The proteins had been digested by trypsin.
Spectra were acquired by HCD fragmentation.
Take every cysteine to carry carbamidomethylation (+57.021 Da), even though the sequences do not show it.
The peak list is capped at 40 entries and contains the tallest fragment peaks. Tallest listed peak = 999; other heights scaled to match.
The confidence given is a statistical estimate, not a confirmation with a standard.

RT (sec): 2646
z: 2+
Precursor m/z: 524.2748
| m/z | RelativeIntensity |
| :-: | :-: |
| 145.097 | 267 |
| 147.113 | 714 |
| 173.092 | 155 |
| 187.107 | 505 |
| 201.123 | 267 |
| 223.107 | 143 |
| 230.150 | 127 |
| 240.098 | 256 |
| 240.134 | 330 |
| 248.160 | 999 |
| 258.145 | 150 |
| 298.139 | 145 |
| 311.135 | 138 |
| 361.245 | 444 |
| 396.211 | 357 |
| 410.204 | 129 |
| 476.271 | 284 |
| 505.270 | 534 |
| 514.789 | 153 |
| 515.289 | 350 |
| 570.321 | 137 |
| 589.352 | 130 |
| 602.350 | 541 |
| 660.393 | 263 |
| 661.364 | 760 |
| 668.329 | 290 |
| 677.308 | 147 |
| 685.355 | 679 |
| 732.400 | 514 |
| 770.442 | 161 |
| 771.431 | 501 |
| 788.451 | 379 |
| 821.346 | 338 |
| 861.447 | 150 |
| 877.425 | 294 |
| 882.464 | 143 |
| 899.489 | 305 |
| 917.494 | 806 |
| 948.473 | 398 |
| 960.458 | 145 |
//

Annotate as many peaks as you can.
661.364 y7, 505.270 y5, 732.400 y8, 187.107 b2, 948.473 y10, 861.447 y9, 298.139 b3-H2O

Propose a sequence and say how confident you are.
VSEAGVSSGVR [99%]